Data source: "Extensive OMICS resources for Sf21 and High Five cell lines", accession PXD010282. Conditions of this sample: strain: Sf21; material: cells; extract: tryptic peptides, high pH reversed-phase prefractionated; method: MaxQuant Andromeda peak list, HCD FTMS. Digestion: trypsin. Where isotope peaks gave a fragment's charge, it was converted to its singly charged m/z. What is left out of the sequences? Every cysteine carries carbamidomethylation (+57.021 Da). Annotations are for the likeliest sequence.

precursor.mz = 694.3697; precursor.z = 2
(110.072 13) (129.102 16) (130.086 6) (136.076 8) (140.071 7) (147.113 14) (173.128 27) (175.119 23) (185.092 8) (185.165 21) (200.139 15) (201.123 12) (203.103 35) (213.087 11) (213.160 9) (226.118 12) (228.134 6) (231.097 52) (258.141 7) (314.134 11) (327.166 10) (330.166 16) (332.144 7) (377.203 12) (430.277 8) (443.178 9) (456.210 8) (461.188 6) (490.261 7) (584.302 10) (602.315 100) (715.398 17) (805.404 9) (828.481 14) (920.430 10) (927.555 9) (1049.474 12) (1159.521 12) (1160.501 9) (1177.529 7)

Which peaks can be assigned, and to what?
147.113 -> y1 +K, 377.203 -> y3 +TE, 602.315 -> y5 +PQ, 715.398 -> y6 +I, 828.481 -> y7 +L, 927.555 -> y8 +V, 231.097 -> b2 +TE, 332.144 -> b3 +T, 461.188 -> b4 +E, 129.102 -> y1-H2O, 130.086 -> y1-NH3, 584.302 -> y5-H2O, 213.087 -> b2-H2O, 314.134 -> b3-H2O, 443.178 -> b4-H2O, 203.103 -> a2, 185.165 -> int(VL-CO), 213.160 -> int(VL), 226.118 -> int(PQ), 327.166 -> int(PQT), 330.166 -> int(TEV), 456.210 -> int(PQTE)

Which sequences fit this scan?
TETEVLIPQTEK [0.99]